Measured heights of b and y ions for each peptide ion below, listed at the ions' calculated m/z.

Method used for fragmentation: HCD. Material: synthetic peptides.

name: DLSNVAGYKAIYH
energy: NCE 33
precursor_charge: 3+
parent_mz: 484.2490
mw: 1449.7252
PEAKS
* 156.08 (100) (y1)
* 229.12 (13) (b2)
* 252.13 (1) (y4 2+)
* 319.14 (13) (y2)
* 426.22 (5) (y7 2+)
* 432.22 (3) (y3)
* 461.74 (13) (y8 2+)
* 503.26 (7) (y4)
* 511.28 (7) (y9 2+)
* 568.30 (5) (y10 2+)
* 611.81 (18) (y11 2+)
* 631.36 (3) (y5)
* 668.36 (3) (y12 2+)
* 794.42 (2) (y6)
* 851.44 (7) (y7)
* 922.48 (7) (y8)
* 1021.55 (2) (y9)
END

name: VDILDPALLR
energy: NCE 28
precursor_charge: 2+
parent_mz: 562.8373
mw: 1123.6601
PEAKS
* 175.12 (3) (y1)
* 215.10 (19) (b2)
* 285.19 (3) (y5 2+)
* 288.20 (2) (y2)
* 328.19 (39) (b3)
* 342.71 (1) (y6 2+)
* 401.29 (1) (y3)
* 441.27 (6) (b4)
* 455.79 (6) (y8 2+)
* 472.32 (2) (y4)
* 556.30 (8) (b5)
* 569.38 (100) (y5)
* 684.40 (65) (y6)
* 797.49 (51) (y7)
* 910.57 (17) (y8)
* 1025.60 (12) (y9)
END

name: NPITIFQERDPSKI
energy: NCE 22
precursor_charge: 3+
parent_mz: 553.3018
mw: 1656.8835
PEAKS
* 132.10 (18) (y1)
* 212.10 (14) (b2)
* 260.20 (5) (y2)
* 325.19 (23) (b3)
* 422.73 (4) (y7 2+)
* 426.23 (5) (b4)
* 444.28 (21) (y4)
* 486.76 (9) (y8 2+)
* 550.30 (3) (b9 2+)
* 560.29 (72) (y9 2+)
* 607.81 (18) (b10 2+)
* 616.84 (24) (y10 2+)
* 667.36 (100) (y11 2+)
* 699.85 (7) (b12 2+)
* 723.90 (43) (y12 2+)
* 772.43 (7) (y13 2+)
END

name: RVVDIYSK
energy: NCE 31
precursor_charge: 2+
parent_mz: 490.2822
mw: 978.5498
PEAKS
* 147.11 (32) (y1)
* 234.14 (60) (y2)
* 355.25 (4) (b3)
* 397.21 (16) (y3)
* 417.23 (3) (b7 2+)
* 470.27 (100) (b4)
* 510.29 (17) (y4)
* 583.36 (81) (b5)
* 724.39 (3) (y6)
* 746.42 (61) (b6)
* 833.45 (28) (b7)
END

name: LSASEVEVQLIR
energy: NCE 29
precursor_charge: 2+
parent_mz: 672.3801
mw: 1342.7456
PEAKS
* 175.12 (19) (y1)
* 201.12 (28) (b2)
* 272.16 (4) (b3)
* 288.20 (15) (y2)
* 359.19 (9) (b4)
* 401.29 (18) (y3)
* 428.77 (2) (y7 2+)
* 488.24 (9) (b5)
* 529.35 (33) (y4)
* 536.80 (3) (y9 2+)
* 572.32 (2) (y10 2+)
* 587.30 (4) (b6)
* 615.84 (1) (y11 2+)
* 628.41 (43) (y5)
* 716.35 (3) (b7)
* 757.46 (100) (y6)
* 815.41 (2) (b8)
* 856.53 (89) (y7)
* 943.47 (2) (b9)
* 985.57 (42) (y8)
* 1056.56 (2) (b10)
* 1072.60 (65) (y9)
* 1143.64 (44) (y10)
* 1230.67 (24) (y11)
END

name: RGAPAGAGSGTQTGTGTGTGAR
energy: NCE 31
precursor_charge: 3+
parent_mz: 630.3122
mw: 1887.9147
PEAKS
* 175.12 (7) (y1)
* 246.16 (2) (y2)
* 255.64 (1) (b6 2+)
* 285.17 (14) (b3)
* 291.16 (15) (b7 2+)
* 303.18 (8) (y3)
* 319.67 (13) (b8 2+)
* 363.19 (8) (b9 2+)
* 391.70 (3) (b10 2+)
* 404.23 (8) (y4)
* 439.72 (2) (y10 2+)
* 442.22 (24) (b11 2+)
* 453.26 (17) (b5)
* 461.25 (33) (y5)
* 503.75 (2) (y11 2+)
* 506.25 (4) (b12 2+)
* 510.28 (29) (b6)
* 554.27 (2) (y12 2+)
* 556.78 (20) (b13 2+)
* 562.29 (25) (y6)
* 581.32 (47) (b7)
* 585.29 (3) (b14 2+)
* 619.32 (77) (y7)
* 635.81 (2) (b15 2+)
* 638.34 (43) (b8)
* 720.36 (39) (y8)
* 725.37 (39) (b9)
* 777.38 (100) (y9)
* 782.39 (44) (b10)
* 838.40 (2) (y20 2+)
* 878.43 (75) (y10)
* 883.44 (36) (b11)
* 1006.49 (16) (y11)
* 1011.50 (21) (b12)
* 1107.54 (3) (y12)
* 1112.54 (4) (b13)
* 1164.56 (3) (y13)
* 1169.57 (3) (b14)
END

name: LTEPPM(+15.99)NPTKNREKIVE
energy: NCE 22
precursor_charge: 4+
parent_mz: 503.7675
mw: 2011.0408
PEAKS
* 148.06 (3) (y1)
* 215.14 (22) (b2)
* 247.13 (1) (y2)
* 344.18 (2) (b3)
* 524.61 (6) (y13 3+)
* 556.96 (100) (y14 3+)
* 599.98 (43) (y15 3+)
* 607.35 (3) (y10 2+)
* 633.66 (30) (y16 3+)
* 664.37 (1) (y11 2+)
* 786.41 (2) (y13 2+)
* 834.94 (7) (y14 2+)
END

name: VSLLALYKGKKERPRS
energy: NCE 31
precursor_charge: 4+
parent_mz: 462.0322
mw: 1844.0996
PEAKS
* 106.05 (2) (y1)
* 187.11 (13) (b2)
* 258.16 (2) (y4 2+)
* 359.20 (1) (y3)
* 416.91 (3) (y10 3+)
* 454.61 (11) (y11 3+)
* 478.28 (36) (y12 3+)
* 479.28 (15) (y8 2+)
* 515.30 (2) (y4)
* 515.98 (55) (y13 3+)
* 543.33 (16) (y9 2+)
* 553.67 (49) (y14 3+)
* 582.68 (100) (y15 3+)
* 624.86 (34) (y10 2+)
* 681.40 (30) (y11 2+)
* 716.92 (54) (y12 2+)
* 773.46 (30) (y13 2+)
END